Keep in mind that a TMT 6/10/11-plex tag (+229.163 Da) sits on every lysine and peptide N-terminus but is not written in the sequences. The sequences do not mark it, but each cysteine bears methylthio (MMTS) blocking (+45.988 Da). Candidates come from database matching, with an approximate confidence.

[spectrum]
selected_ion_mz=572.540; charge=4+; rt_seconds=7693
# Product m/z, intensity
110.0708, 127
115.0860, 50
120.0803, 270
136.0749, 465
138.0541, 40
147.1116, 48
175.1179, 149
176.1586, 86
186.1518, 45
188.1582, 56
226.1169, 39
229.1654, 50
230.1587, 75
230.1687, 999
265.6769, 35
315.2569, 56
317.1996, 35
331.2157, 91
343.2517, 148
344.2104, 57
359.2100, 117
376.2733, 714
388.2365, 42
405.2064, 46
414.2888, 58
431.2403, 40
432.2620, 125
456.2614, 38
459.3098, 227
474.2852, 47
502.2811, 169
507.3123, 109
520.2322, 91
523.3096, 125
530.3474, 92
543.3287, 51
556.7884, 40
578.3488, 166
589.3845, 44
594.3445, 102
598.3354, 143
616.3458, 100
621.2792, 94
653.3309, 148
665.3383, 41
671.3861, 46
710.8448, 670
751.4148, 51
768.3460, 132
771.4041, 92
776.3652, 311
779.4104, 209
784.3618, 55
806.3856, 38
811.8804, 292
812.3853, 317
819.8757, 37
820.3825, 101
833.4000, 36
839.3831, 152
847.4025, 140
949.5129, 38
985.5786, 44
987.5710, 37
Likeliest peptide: LAEQAERYDDMAAAM(+15.99)K
Assignment confidence: likely
Alternative assignments: LAEQAERYDDMASAMK - unlikely
Neutral mass: 2286.131 Da
Ion assignments for the first candidate:
- 376.27: y1
- 523.31: y2
- 594.34: y3
- 343.25: b1
- 414.29: b2
- 543.33: b3
- 671.39: b4
- 653.33: b9++
- 710.84: b10++
- 776.37: b11++
- 811.88: b12++
- 847.40: b13++
- 459.31: y2-CH4SO
- 530.35: y3-CH4SO
- 315.26: a1
- 136.07: imm Y
- 230.17: whole tag
- 812.39: b12++ iso1

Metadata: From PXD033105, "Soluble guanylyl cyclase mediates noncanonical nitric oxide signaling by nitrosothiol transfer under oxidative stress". Organisms in this study: Mus musculus and Rattus norvegicus. Protein cleavage by trypsin. Note that the instrument was Q Exactive HF.